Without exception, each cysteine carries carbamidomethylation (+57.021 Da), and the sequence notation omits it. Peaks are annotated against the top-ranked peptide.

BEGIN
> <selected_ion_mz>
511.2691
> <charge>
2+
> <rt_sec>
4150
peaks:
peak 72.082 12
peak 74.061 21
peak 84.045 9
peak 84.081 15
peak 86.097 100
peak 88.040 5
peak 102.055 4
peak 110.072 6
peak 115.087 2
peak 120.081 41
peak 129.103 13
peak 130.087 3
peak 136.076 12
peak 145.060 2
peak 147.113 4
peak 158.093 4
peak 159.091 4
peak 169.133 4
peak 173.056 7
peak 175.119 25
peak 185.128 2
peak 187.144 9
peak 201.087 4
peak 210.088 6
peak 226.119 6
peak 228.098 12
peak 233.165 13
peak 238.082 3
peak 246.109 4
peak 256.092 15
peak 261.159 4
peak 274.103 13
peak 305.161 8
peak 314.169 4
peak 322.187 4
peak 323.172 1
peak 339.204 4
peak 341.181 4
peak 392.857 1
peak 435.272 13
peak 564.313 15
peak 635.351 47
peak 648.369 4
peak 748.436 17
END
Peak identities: 74.061 (Imm-T); 84.045 (Imm-E-H2O); 86.097 (Imm-L/I); 88.040 (a1); 102.055 (Imm-E); 120.081 (Imm-F); 145.060 (a2); 158.093 (y1-NH3); 173.056 (b2); 175.119 (y1); 185.128 (int(LA)); 201.087 (int(AE)); 233.165 (int(LF-CO)); 246.109 (a3); 256.092 (b3-H2O); 261.159 (int(LF)); 274.103 (b3); 305.161 (y2-NH3); 314.169 (int(LAE)); 322.187 (y2); 435.272 (y3); 564.313 (y4); 635.351 (y5); 748.436 (y6)
Proposed peptide: DGTLAELFR
Assignment confidence: 0.99
Competing matches: none found
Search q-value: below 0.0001
Precursor neutral mass: 1020.524 Da
Order not shown by the fragments: D1-G2

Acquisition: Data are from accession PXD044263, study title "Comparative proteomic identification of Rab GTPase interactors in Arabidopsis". This one is from Arabidopsis thaliana. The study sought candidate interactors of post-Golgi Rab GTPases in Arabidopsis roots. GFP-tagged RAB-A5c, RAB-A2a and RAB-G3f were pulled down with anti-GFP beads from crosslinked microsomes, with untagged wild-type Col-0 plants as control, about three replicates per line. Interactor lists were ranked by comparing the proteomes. Experimental condition: strain: Col-0; material: roots; treatment: naphthyl acetic acid; dose: 5 µM; time: 3 days after treatment (17 days growth); medium: 0.3x Murashige and Skoog, 1% sucrose, liquid; extract: anti-GFP co-immunoprecipitation of crosslinked microsomes. Digested with trypsin. What were the spectra measured on? Q Exactive.